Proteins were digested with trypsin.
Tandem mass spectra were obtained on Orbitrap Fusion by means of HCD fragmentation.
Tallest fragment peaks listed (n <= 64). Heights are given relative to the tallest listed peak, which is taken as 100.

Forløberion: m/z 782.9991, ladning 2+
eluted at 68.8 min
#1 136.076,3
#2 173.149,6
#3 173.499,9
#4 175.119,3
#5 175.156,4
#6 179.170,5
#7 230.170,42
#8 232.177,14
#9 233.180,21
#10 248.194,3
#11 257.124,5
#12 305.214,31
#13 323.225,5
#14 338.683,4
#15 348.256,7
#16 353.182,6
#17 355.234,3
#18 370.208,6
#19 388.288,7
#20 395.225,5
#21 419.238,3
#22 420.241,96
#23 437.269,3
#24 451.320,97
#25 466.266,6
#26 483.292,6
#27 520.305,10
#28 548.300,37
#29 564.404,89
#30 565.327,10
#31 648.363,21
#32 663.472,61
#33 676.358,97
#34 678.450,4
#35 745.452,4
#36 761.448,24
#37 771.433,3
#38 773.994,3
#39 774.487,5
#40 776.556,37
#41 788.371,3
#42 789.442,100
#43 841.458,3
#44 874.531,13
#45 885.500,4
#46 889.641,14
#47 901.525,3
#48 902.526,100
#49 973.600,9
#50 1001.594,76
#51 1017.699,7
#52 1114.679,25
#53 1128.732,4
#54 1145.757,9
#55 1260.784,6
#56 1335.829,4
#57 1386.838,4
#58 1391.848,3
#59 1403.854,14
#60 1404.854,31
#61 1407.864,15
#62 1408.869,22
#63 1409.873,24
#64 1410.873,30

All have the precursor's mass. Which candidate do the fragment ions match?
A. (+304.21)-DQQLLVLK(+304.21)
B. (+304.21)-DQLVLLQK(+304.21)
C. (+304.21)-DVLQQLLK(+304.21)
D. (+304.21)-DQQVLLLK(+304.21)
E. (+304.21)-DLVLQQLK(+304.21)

Final answer: A, (+304.21)-DQQLLVLK(+304.21). Series b and y, matched ions: 14 for A, 6 for B, 6 for C, 10 for D and 6 for E.

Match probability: 0.99
Peak assignments: 451.320 is y1+, 564.404 is y2+, 663.472 is y3+, 776.556 is y4+, 889.641 is y5+, 1017.699 is y6+, 1145.757 is y7+, 420.241 is b1+, 548.300 is b2+, 676.358 is b3+, 789.442 is b4+, 902.526 is b5+, 1001.594 is b6+, 1114.679 is b7+, 1128.732 is y7-NH3+, 771.433 is b4-H2O+, 885.500 is b5-NH3+, 520.305 is a2+, 648.363 is a3+, 761.448 is a4+, 874.531 is a5+, 973.600 is a6+, 773.994 is precursor-H2O++, 774.487 is precursor-NH3++, 257.124 is internal QQ, 355.234 is internal QLL, 370.208 is internal QQL, 483.292 is internal QQLL, 305.214 is tag ion